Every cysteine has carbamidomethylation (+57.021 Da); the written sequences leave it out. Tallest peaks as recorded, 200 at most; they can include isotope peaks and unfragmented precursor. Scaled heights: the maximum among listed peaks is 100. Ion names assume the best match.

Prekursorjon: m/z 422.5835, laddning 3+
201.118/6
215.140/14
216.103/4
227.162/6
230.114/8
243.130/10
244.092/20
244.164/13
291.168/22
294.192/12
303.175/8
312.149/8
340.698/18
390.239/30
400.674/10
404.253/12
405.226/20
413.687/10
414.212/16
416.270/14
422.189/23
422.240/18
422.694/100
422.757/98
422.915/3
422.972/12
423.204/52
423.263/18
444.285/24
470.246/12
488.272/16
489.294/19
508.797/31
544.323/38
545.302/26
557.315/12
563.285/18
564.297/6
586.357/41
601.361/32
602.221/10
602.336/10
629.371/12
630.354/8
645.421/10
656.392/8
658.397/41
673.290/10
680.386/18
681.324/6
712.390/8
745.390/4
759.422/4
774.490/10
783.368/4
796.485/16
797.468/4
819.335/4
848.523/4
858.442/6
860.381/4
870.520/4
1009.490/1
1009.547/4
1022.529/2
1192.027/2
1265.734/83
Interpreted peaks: y_3 = 291.168, y_4 = 390.239, y_5 = 489.294, y_6 = 586.357, y_8 = 796.485, b_4 = 470.246, b_6 = 680.386, b_6++ = 340.698, b_7-H2O = 759.422, precursor = 1265.734
Best match: FGHKPLPVVGSK
P(correct): 90%
PTMs: none
Molecular formula: C60H96N16O14
Theoretical neutral mass: 1264.7292 Da
Share of listed intensity explained: 23%
Bonds covered: 5 of 11
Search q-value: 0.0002
Observed mass: 1264.729 Da

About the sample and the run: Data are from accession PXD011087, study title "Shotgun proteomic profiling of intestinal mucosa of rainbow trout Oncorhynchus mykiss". The sample was sourced from Oncorhynchus mykiss. Sample details: material: posterior intestinal mucosa; treatment: mock exposure (sterile tryptic soya broth); time: 3 days post exposure; extract: FASP tryptic digest. Proteolytic enzyme: trypsin. Acquisition instrument: TripleTOF 5600.